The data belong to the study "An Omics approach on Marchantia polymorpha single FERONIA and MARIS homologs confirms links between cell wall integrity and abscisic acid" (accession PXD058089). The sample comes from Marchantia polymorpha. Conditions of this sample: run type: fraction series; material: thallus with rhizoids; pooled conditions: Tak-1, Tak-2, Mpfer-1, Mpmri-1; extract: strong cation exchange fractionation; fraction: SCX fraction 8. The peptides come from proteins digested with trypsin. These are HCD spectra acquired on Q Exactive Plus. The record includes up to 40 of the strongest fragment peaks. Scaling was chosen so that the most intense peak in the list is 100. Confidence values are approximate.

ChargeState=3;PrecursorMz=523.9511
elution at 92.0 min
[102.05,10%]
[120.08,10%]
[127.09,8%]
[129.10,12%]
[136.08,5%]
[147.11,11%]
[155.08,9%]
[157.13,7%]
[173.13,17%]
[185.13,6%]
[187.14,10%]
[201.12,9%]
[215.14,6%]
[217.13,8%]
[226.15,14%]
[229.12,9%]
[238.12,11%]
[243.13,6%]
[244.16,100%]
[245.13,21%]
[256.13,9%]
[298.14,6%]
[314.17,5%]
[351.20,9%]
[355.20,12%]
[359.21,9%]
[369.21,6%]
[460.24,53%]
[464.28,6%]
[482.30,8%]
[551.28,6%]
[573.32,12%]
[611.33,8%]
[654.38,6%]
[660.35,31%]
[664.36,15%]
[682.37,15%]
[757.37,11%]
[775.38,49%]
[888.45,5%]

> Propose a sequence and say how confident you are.
GPTLLEALDSISEPK
Certainty: almost certain

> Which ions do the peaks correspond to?
  244.16 y2
  460.24 y4
  775.38 y7
  660.35 y6
  173.13 int SI-CO
  682.37 b7
  664.36 b7-H2O
  226.15 y2-H2O
  129.10 y1-H2O
  573.32 y5
  355.20 y3-H2O
  238.12 b3-H2O
  757.37 y7-H2O
  147.11 y1
  187.14 int TL-CO
  102.05 immonium E
  201.12 int SI
  155.08 b2
  256.13 b3
  229.12 int LD
  351.20 b4-H2O
  127.09 a2
  482.30 b5
  611.33 b6
  157.13 int AL-CO
  369.21 b4
  654.38 a7
  215.14 int TL
  464.28 b5-H2O
  185.13 int AL
  243.13 int LE
  314.17 int LEA

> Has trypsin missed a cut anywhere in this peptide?
The peptide contains none.

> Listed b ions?
b2, b3, b4, b5, b6 and b7.

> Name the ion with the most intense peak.
Identity of m/z 244.16: y2 - the last 2 residues (PK), charge 1+.